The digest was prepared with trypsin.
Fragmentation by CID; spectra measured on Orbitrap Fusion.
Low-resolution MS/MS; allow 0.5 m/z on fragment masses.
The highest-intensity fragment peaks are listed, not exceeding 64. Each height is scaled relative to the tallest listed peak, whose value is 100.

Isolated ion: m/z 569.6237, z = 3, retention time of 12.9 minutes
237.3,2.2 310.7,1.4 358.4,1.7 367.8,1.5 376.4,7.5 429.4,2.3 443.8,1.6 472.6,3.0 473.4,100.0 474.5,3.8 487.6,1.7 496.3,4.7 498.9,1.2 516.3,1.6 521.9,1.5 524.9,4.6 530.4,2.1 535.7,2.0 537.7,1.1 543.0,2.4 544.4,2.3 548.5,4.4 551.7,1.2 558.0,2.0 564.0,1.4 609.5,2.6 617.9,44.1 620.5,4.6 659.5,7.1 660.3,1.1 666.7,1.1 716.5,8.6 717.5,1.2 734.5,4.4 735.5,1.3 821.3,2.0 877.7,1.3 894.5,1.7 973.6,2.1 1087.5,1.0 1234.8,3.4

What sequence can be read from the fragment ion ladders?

Taking the precursor at m/z 569.6237 with its charge of 3+, we get a neutral mass of 1705.849 Da.

Here is the y series, read from the C-terminus and starting from water plus a proton (19.018):
y1 376.4: +357.4 = K(+229.16)
y2 473.4: +97.0 = P
y3 620.5: +147.1 = possibly F, or M(+15.99)
y4 734.5: +114.0 = N
y5 894.5: +160.0 = C(+57.02)
How far from the last y ion to MH+? 812.4 = an unassigned stretch

b ladder, read from the N-terminal end, beginning with a proton (1.007):
b2 429.4: +428.4 = maybe A + Q, after taking off the terminal +229.16; order not shown
b3 530.4: +101.0 = T
b4 659.5: +129.1 = E
b 973.6: +314.1 = maybe Q + W; order not shown
b 1234.8: +261.2 = maybe C(+57.02) + T, or F + N, or M(+15.99) + N; order not shown
Subtract the last b ion from the whole peptide (MH+, less water): 454.0 = maybe K(+229.16) + P; order not shown

Given the precursor mass, the b ion at 659.5 and the y ion at 894.5 break bonds that are 153.9 apart: maybe G + P; order not shown

So far the sequence reads <gap 428.4>TE<gap 153.9>C[Carbamidomethyl]N<gap 147.1>PK[TMT6plex], with masses in place of the unread parts.

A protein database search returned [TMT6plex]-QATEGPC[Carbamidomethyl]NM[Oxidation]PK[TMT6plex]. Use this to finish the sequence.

428.4 = [TMT6plex]-QA (calculated 428.259)
153.9 = GP (calculated 154.074)
147.1 = M[Oxidation] (calculated 147.035)
Total: 1705.853 Da calculated, 1705.849 Da from the precursor.

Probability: 99%
Peak assignments:
m/z 237.3: y2 2+
m/z 376.4: y1
m/z 429.4: b2
m/z 473.4: y2
m/z 474.5: y2 iso1
m/z 496.3: y6 2+
m/z 524.9: y7 2+
m/z 530.4: b3
m/z 544.4: b8 2+
m/z 617.9: b9 2+
m/z 620.5: y3
m/z 659.5: b4
m/z 660.3: b4 iso1
m/z 716.5: b5 or y4-H2O
m/z 734.5: y4
m/z 735.5: y4 iso1
m/z 894.5: y5
m/z 973.6: b7
m/z 1234.8: b9